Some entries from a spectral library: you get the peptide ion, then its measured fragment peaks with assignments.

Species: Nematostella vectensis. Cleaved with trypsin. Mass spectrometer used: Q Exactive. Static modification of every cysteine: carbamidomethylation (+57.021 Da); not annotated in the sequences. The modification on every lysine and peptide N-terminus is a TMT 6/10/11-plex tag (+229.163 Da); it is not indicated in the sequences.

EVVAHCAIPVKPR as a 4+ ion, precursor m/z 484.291
110.07 / 100 "H immonium"
112.09 / 3 "R-NH3 immonium"
116.02 / 3
123.12 / 3
132.14 / 6
133.04 / 9 "C(cam) immonium"
155.09 / 4
157.13 / 5
169.13 / 2
175.12 / 9 "y1"
176.16 / 2
181.11 / 3 "int AH-CO"
202.11 / 3
204.08 / 9 "int CA-CO"
209.10 / 4 "int AH"
230.17 / 16 "intact tag"
232.07 / 17 "int CA"
248.18 / 3
255.14 / 4 "y2-NH3"
272.17 / 5 "y2"
298.10 / 4 "int HC"
331.22 / 2 "a1"
345.16 / 4 "int CAI"
359.21 / 11 "b1"
369.13 / 2 "int AHC"
376.27 / 5
404.28 / 2
412.78 / 2
430.28 / 4 "a2"
458.28 / 24 "b2"
466.23 / 6
466.28 / 3
528.30 / 4
529.35 / 3 "a3"
554.38 / 7 "int PVK"
557.35 / 29 "b3"
566.35 / 2
568.36 / 4
600.39 / 3 "a4"
619.30 / 7
627.38 / 2
628.38 / 48 "b4"
663.40 / 6
667.42 / 2
737.45 / 7 "a5"
765.44 / 13 "b5"
782.47 / 6
807.54 / 3
808.52 / 2 "y5-NH3"
809.47 / 2
810.47 / 6
825.55 / 71 "y5"
834.46 / 7
897.48 / 7 "a6"
905.50 / 6
925.47 / 9 "b6"
938.63 / 14 "y6"
996.51 / 9 "b7"
1009.67 / 22 "y7"
1011.57 / 3
1169.70 / 42 "y8"
1235.80 / 2
1306.76 / 16 "y9"
1377.79 / 4 "y10"
How sure: 99%

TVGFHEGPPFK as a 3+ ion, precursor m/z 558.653
102.05 / 2 "E immonium"
110.07 / 100 "H immonium"
120.08 / 6 "F immonium"
155.08 / 6 "int GP"
176.16 / 3
217.13 / 2
230.17 / 12 "intact tag"
239.11 / 2 "int HE-CO"
249.10 / 2 "int HE-H2O"
252.13 / 1 "int GPP"
267.11 / 2 "int HE"
306.12 / 2 "int HEG-H2O"
324.13 / 1 "int HEG"
331.22 / 4 "b1"
376.27 / 16 "y1"
402.29 / 1 "a2"
430.28 / 4 "b2"
463.27 / 1
487.31 / 23 "b3"
504.33 / 1
523.34 / 12 "y2"
531.22 / 1
560.32 / 2
606.38 / 22 "a4"
617.34 / 1
619.39 / 2
620.39 / 52 "y3"
633.37 / 2
634.37 / 58 "b4"
717.45 / 31 "y4"
725.43 / 1
727.44 / 3
743.44 / 15 "a5"
753.42 / 2 "b5-H2O"
771.43 / 26 "b5"
774.47 / 18 "y5"
872.48 / 5 "a6"
882.46 / 2 "b6-H2O"
885.50 / 2 "y6-H2O"
900.47 / 14 "b6"
903.51 / 5 "y6"
911.49 / 1
939.48 / 4 "b7-H2O"
957.49 / 17 "b7"
1040.57 / 1 "y7"
1054.55 / 3 "b8"
1516.81 / 1
1655.92 / 1
How sure: 99%

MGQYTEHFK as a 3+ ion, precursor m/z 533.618
101.07 / 1 "Q immonium"
102.05 / 11 "E immonium"
107.05 / 2
110.07 / 100 "H immonium"
120.08 / 4 "F immonium"
136.08 / 39 "Y immonium"
158.09 / 2 "int GQ-CO"
175.12 / 6
176.16 / 4
186.09 / 2 "int GQ"
188.16 / 3
219.15 / 2
221.10 / 6
230.17 / 32 "intact tag"
239.11 / 1 "int EH-CO"
247.11 / 4
248.18 / 1
249.10 / 5 "int EH-H2O"
257.14 / 5 "int HF-CO"
259.65 / 2
267.11 / 4 "int EH"
273.65 / 1
285.13 / 4 "int HF"
333.21 / 2 "a1"
361.21 / 8 "b1"
366.21 / 4
376.27 / 42 "y1"
386.26 / 2
418.23 / 9 "b2"
435.26 / 6
503.27 / 2
505.33 / 2 "y2-H2O"
518.29 / 8 "a3"
522.34 / 2
523.34 / 70 "y2"
545.28 / 1
546.29 / 40 "b3"
570.38 / 1
660.40 / 42 "y3"
664.33 / 3
709.35 / 18 "b4"
766.37 / 4
771.43 / 6 "y4-H2O"
775.36 / 3
782.40 / 4 "a5"
789.44 / 6 "y4"
792.39 / 10 "b5-H2O"
810.40 / 16 "b5"
890.49 / 4 "y5"
893.44 / 2
895.41 / 2
908.50 / 5
911.45 / 10 "a6"
921.43 / 4 "b6-H2O"
939.44 / 22 "b6"
1048.50 / 3 "a7"
1058.49 / 1 "b7-H2O"
1065.62 / 13
1076.50 / 6 "b7"
1238.63 / 2 "y8"
1361.71 / 7
1423.69 / 1
1440.87 / 2
1441.71 / 4
How sure: 99%

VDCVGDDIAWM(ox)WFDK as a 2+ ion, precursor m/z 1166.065
100.10 / 3
110.07 / 5
120.08 / 4 "F immonium"
136.08 / 2
140.05 / 6
158.14 / 5
159.09 / 11 "W immonium"
175.12 / 10
176.16 / 18
188.16 / 11
220.07 / 8
229.17 / 4
230.17 / 100 "intact tag"
248.18 / 4
273.21 / 4
276.06 / 3 "int DC"
301.24 / 23 "a1"
313.24 / 3
315.26 / 3
329.24 / 21 "b1"
331.22 / 4
343.25 / 3
344.21 / 3
359.21 / 3
376.27 / 83 "y1"
392.24 / 3
428.27 / 3
444.26 / 51 "b2"
444.30 / 4
457.29 / 4
491.30 / 16 "y2"
576.30 / 8 "a3"
585.33 / 4
601.34 / 4
604.29 / 20 "b3"
638.37 / 16 "y3"
672.40 / 3
675.37 / 10 "a4"
703.36 / 14 "b4"
760.38 / 4 "b5"
824.45 / 19 "y4"
875.41 / 23 "b6"
907.48 / 17 "y5-CH4SO"
971.48 / 3 "y5"
990.44 / 42 "b7"
1075.52 / 3 "a8"
1093.56 / 10 "y6-CH4SO"
1103.52 / 13 "b8"
1134.06 / 8 "parent-CH4SO++"
1157.55 / 3
1159.04 / 3
1174.56 / 21 "b9"
1277.68 / 5 "y8-CH4SO"
1332.64 / 7 "a10"
1360.63 / 8 "b10"
1392.70 / 4 "y9-CH4SO"
1443.66 / 4
1564.75 / 5 "y11-CH4SO"
1664.82 / 3
1892.84 / 8
1939.85 / 3
2109.99 / 7
2250.10 / 6
2268.11 / 91
How sure: 99%